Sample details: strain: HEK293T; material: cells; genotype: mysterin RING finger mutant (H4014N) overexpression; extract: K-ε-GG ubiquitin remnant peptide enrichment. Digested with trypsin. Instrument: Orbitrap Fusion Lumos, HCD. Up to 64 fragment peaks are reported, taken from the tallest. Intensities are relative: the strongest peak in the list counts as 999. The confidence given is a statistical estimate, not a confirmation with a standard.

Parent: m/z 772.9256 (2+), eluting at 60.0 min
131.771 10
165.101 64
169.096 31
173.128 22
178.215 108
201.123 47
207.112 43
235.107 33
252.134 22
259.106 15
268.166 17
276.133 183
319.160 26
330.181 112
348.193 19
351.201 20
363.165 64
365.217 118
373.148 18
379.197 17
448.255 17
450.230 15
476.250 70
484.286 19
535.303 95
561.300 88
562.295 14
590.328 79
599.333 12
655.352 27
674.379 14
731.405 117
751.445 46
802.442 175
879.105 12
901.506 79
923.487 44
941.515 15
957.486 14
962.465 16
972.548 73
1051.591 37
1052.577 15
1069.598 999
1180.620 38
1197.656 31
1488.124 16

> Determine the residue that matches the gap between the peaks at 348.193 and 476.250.
Spacing 128.057 -> glutamine (Q), residue mass 128.059.

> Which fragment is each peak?
319.160 is y3; 561.300 is y4; 674.379 is y5; 731.405 is y6; 802.442 is y7; 901.506 is y8; 972.548 is y9; 1069.598 is y10; 535.303 is y10++; 1197.656 is y11; 599.333 is y11++; 201.123 is b2; 348.193 is b3; 476.250 is b4; 1051.591 is y10-H2O; 1052.577 is y10-NH3; 1180.620 is y11-NH3; 590.328 is y11-H2O++; 330.181 is b3-H2O; 173.128 is a2; 448.255 is a4; 169.096 is internal PA; 207.112 is internal SF-CO; 235.107 is internal SF; 268.166 is internal PAV; 276.133 is internal FQ; 363.165 is internal SFQ; 484.286 is internal AGIK(gg)

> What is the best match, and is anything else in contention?
#1 ISFQPAVAGIK(gg)GDK | very strong

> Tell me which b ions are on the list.
b2, b3 and b4.

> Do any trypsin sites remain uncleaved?
Count: 0.